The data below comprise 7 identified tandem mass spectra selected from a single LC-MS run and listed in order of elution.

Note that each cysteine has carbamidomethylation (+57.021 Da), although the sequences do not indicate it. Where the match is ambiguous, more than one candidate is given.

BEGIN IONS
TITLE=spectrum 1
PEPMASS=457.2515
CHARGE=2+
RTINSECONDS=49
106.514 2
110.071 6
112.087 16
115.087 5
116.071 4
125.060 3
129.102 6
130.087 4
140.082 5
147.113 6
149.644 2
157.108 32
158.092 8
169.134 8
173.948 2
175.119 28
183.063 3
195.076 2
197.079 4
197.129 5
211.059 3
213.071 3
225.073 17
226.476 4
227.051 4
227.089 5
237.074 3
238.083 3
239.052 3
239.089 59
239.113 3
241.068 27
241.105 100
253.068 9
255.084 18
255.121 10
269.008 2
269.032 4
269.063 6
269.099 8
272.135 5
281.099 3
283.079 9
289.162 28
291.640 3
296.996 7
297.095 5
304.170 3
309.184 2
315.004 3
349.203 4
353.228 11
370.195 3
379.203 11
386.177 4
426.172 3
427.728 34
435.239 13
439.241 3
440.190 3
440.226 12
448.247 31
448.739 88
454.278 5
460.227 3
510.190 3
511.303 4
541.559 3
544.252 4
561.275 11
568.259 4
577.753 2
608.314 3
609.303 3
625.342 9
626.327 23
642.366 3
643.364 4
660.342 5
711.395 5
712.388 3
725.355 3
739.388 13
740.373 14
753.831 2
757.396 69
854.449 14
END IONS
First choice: RPVTGNNR
How sure: firm
Alternatives: none close
Precursor error: -0.6 ppm
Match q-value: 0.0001
Observed mass: 912.488 Da
Annotated peaks:
* 112.087 = immonium R-NH3
* 157.108 = y1-H2O
* 158.092 = y1-NH3
* 175.119 = y1
* 272.135 = y2-NH3
* 289.162 = y2
* 304.170 = b6-H2O++
* 353.228 = b3
* 370.195 = b7++
* 379.203 = y7++
* 386.177 = y3-NH3
* 448.247 = precursor-H2O++
* 448.739 = precursor-NH3++
* 454.278 = b4
* 460.227 = y4
* 511.303 = b5
* 544.252 = y5-NH3
* 561.275 = y5
* 608.314 = b6-NH3
* 625.342 = b6
* 660.342 = y6
* 711.395 = a7
* 739.388 = b7
* 740.373 = y7-NH3
* 757.396 = y7

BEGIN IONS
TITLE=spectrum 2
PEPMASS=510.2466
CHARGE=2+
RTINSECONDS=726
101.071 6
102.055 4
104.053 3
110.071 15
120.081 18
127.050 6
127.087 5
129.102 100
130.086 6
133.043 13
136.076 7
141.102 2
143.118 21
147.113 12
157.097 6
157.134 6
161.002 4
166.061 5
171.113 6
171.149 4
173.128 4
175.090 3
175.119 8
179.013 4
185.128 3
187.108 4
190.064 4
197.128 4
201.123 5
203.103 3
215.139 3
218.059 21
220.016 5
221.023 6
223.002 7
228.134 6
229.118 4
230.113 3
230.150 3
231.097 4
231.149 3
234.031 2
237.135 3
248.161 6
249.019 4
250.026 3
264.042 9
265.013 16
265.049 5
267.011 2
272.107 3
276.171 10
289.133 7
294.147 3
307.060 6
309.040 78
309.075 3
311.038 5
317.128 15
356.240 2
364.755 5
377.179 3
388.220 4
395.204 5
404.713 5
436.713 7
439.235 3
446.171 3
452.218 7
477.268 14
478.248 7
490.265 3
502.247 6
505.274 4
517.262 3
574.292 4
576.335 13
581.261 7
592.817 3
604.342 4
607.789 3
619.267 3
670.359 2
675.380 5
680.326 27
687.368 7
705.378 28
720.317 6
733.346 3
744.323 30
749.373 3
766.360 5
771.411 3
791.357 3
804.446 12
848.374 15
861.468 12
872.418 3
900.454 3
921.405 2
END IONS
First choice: FKYESAM[Oxidation]K
How sure: good
Alternatives: none close
Precursor error: -0.7 ppm
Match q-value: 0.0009
Observed mass: 1018.479 Da
Annotated peaks:
* 102.055 = immonium E
* 104.053 = immonium M
* 120.081 = immonium F
* 129.102 = y1-H2O
* 130.086 = y1-NH3
* 136.076 = immonium Y
* 147.113 = y1
* 230.150 = y2-CH4SO
* 276.171 = b2
* 294.147 = y2
* 388.220 = y4-CH4SO
* 404.713 = y7-CH4SO++
* 436.713 = y7++
* 439.235 = b3
* 452.218 = y4
* 478.248 = precursor-CH4SO++
* 517.262 = y5-CH4SO
* 581.261 = y5
* 680.326 = y6-CH4SO
* 744.323 = y6
* 872.418 = y7

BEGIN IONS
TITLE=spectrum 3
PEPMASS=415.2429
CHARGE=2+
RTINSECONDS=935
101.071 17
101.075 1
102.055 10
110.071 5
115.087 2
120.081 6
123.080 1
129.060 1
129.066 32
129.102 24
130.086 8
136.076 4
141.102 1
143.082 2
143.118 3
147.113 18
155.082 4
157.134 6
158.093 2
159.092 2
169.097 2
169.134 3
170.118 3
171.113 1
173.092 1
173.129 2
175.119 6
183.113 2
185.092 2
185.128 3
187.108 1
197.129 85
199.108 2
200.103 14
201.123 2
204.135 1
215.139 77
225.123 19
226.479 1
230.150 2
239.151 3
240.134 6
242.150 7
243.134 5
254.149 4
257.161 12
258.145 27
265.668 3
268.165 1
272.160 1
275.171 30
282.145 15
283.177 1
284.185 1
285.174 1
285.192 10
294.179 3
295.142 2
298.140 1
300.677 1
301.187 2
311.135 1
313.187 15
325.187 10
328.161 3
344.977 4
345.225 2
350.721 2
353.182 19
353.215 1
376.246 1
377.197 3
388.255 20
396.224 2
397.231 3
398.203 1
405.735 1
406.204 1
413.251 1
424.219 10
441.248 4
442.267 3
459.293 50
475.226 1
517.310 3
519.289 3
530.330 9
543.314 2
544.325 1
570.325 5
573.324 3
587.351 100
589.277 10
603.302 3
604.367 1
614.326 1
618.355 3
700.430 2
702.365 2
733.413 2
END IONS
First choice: EIGAAIQK
How sure: firm
Alternatives: none close
Precursor error: +0.9 ppm
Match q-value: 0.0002
Observed mass: 828.471 Da
Annotated peaks:
* 101.071 = immonium Q
* 102.055 = a1
* 115.087 = internal-AA-CO
* 129.066 = internal-GA
* 129.102 = y1-H2O
* 130.086 = y1-NH3
* 143.082 = internal-AA
* 143.118 = internal-IG-CO
* 147.113 = y1
* 157.134 = internal-AI-CO
* 171.113 = internal-IG
* 185.128 = internal-AI
* 200.103 = internal-GAA
* 215.139 = a2
* 225.123 = b2-H2O
* 230.150 = y4++
* 242.150 = internal-IQ
* 243.134 = b2
* 257.161 = y2-H2O
* 258.145 = y2-NH3
* 265.668 = y5++
* 272.160 = a3
* 275.171 = y2
* 282.145 = b3-H2O
* 294.179 = y6++
* 313.187 = internal-AIQ
* 350.721 = y7++
* 353.182 = b4-H2O
* 388.255 = y3
* 424.219 = b5-H2O
* 442.267 = y4-NH3
* 459.293 = y4
* 530.330 = y5
* 570.325 = y6-NH3
* 587.351 = y6
* 700.430 = y7

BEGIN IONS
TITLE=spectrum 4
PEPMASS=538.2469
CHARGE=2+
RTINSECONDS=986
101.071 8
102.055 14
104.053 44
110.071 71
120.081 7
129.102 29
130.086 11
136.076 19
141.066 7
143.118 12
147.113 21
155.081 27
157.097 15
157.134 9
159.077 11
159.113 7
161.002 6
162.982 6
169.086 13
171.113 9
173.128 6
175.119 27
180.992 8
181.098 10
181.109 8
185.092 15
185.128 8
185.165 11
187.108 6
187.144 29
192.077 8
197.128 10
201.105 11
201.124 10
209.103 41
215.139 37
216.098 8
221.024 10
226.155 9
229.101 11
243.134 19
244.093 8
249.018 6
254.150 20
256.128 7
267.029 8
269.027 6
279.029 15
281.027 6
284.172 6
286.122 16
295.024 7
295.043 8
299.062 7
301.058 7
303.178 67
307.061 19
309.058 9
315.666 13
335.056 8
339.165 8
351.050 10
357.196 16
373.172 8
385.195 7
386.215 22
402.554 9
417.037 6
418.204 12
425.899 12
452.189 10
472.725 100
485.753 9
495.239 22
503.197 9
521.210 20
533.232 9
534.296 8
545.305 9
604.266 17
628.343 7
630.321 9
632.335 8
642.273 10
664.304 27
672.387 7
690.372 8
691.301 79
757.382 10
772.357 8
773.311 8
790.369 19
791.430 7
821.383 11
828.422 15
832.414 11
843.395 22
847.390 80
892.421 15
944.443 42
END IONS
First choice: MPGVSADDQR
How sure: firm
Alternatives: none close
Precursor error: +2.6 ppm
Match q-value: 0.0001
Observed mass: 1074.479 Da
Annotated peaks:
* 101.071 = immonium Q
* 104.053 = immonium M
* 175.119 = y1
* 201.105 = a2
* 229.101 = b2
* 254.150 = internal-PGV
* 286.122 = b3
* 303.178 = y2
* 373.172 = internal-VSAD
* 418.204 = y3
* 472.725 = y9++
* 533.232 = y4
* 604.266 = y5
* 691.301 = y6
* 772.357 = y7-H2O
* 773.311 = b8
* 790.369 = y7
* 847.390 = y8
* 944.443 = y9

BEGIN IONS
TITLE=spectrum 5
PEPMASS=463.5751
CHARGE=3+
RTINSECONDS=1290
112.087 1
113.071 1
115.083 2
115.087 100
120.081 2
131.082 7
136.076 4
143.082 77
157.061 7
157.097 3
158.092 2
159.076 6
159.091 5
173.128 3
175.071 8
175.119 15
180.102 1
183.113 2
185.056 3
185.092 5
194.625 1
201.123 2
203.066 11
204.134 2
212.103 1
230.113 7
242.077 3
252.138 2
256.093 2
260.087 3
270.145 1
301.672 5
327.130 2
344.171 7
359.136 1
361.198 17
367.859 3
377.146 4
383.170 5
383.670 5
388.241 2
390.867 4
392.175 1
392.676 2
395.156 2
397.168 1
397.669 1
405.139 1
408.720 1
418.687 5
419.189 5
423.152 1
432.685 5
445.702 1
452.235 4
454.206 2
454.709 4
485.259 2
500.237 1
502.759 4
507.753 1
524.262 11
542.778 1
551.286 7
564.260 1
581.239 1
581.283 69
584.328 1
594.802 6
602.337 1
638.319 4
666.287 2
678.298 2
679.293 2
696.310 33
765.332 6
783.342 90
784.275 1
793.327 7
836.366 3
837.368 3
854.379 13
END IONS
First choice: LSSPTSVDVDGRR
How sure: good
Alternatives: none close
Precursor error: -1.5 ppm
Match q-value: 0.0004
Source protein: Dihydrolipoyl dehydrogenase (lpdA, D6AXU6)
Observed mass: 1387.703 Da
Annotated peaks:
* 112.087 = immonium R-NH3
* 158.092 = y1-NH3
* 173.128 = a2
* 175.119 = y1
* 183.113 = b2-H2O
* 194.625 = y3++
* 201.123 = b2
* 252.138 = y4++
* 270.145 = b3-H2O
* 301.672 = y5++
* 367.859 = y10+++
* 388.241 = y3
* 408.720 = y7++
* 452.235 = y8++
* 485.259 = y4-H2O
* 502.759 = y9++
* 542.778 = y10-NH3++
* 551.286 = y10++
* 584.328 = y5-H2O
* 594.802 = y11++
* 602.337 = y5
* 638.319 = y12++
Probable second peptide in the scan: AASDGYWR, 2+, precursor 463.21. Ions: b2 143.082, b3 230.113, y2 361.198, y3 524.262, y4 581.283, y5 696.310, y6 783.342, y7 854.379

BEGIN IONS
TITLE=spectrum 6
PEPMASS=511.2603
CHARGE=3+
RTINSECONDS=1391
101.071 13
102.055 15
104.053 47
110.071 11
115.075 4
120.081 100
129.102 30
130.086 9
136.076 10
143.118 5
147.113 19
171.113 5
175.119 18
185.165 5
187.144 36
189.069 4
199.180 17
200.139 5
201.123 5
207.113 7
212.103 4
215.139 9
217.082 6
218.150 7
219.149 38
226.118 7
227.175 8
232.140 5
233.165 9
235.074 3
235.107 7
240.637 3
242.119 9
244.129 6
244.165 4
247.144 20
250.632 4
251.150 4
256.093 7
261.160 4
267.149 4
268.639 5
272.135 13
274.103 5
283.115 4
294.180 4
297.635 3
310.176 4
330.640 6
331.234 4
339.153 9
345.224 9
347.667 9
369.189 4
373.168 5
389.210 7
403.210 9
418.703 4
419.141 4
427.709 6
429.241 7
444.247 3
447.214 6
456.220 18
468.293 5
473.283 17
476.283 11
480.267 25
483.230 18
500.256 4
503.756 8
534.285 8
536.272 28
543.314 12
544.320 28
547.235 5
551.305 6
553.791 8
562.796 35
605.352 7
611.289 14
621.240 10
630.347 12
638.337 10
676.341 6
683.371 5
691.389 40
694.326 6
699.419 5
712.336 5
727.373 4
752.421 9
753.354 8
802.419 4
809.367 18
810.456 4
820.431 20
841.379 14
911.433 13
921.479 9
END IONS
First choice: RDPNQTEFAQAVR
How sure: firm
Alternatives: none close
Precursor error: +3.4 ppm
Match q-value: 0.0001
Observed mass: 1530.759 Da
Annotated peaks:
* 101.071 = immonium Q
* 102.055 = immonium E
* 120.081 = immonium F
* 175.119 = y1
* 242.119 = b4++
* 272.135 = b2
* 297.635 = b5-NH3++
* 345.224 = y3
* 347.667 = b6-H2O++
* 369.189 = b3
* 473.283 = y4
* 483.230 = b4
* 544.320 = y5
* 611.289 = b5
* 691.389 = y6
* 694.326 = b6-H2O
* 712.336 = b6
* 802.419 = y7-H2O
* 820.431 = y7
* 841.379 = b7
* 921.479 = y8

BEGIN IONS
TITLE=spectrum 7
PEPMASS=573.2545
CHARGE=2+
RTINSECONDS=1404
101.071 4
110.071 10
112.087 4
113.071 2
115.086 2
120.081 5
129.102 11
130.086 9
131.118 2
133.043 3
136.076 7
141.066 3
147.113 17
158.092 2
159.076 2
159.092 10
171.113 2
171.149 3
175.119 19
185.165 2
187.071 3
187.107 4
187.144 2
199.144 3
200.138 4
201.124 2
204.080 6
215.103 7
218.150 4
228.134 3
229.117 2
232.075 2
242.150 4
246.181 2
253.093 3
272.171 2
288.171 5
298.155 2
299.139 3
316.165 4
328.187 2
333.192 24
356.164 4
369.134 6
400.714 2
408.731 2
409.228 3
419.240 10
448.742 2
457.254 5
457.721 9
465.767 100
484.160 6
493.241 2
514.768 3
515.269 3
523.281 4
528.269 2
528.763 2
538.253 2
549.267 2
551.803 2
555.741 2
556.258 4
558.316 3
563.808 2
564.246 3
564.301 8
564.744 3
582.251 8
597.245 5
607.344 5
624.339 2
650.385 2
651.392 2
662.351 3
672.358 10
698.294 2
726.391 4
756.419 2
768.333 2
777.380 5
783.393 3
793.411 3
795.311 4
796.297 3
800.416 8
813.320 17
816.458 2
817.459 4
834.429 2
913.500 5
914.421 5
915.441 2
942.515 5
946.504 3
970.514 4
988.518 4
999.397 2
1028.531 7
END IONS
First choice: CAHDLTDWK
How sure: firm
Alternatives: none close
Precursor error: -2.4 ppm
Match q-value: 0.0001
Observed mass: 1144.494 Da
Annotated peaks:
* 110.071 = immonium H
* 129.102 = y1-H2O
* 130.086 = y1-NH3
* 133.043 = a1
* 147.113 = y1
* 159.092 = immonium W
* 204.080 = a2
* 232.075 = b2
* 316.165 = y2-NH3
* 333.192 = y2
* 369.134 = b3
* 457.721 = y7++
* 484.160 = b4
* 493.241 = y8++
* 549.267 = y4
* 564.246 = precursor-H2O++
* 564.744 = precursor-NH3++
* 597.245 = b5
* 662.351 = y5
* 698.294 = b6
* 777.380 = y6
* 795.311 = b7-H2O
* 813.320 = b7
* 999.397 = b8

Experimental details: Digestion enzyme: trypsin. Instrument used: Orbitrap Exploris 480. Fragmentation used: HCD.